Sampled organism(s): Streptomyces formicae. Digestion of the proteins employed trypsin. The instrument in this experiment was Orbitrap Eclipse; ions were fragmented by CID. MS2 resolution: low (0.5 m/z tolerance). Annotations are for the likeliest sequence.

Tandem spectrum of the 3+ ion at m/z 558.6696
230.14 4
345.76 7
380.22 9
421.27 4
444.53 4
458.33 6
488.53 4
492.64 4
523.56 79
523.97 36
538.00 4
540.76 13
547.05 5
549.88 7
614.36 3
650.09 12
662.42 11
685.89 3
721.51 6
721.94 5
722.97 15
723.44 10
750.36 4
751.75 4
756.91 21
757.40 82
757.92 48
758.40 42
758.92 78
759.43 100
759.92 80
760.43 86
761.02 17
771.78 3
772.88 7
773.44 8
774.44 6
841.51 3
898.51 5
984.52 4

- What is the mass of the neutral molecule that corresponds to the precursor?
  1672.987 Da, from (m/z − 1.00728) × 3.

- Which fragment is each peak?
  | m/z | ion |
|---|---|
| 345.76 | b4++ |
| 380.22 | y5++ |
| 444.53 | y7++ |
| 458.33 | b7++ |
| 614.36 | y10++ |
| 650.09 | y11++ |
| 662.42 | y4 |
| 759.43 | y5 |
| 841.51 | b6-NH3 |
| 898.51 | b7-NH3 |
| 984.52 | y8 |

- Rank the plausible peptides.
  [TMTpro]-AASRPAGPPGGK[TMTpro]
Probability correct: 99%

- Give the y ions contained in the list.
  y4, y5, y7, y8, y10 and y11.

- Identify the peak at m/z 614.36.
  The ion y10++ gives the peak at m/z 614.36; it corresponds to the last 10 residues (SRPAGPPGGK), charge 2+.

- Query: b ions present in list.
  b4 and b7.

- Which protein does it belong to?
  Ribonuclease E (KY5_2715c, A0A291Q8D8), residues 29 to 40.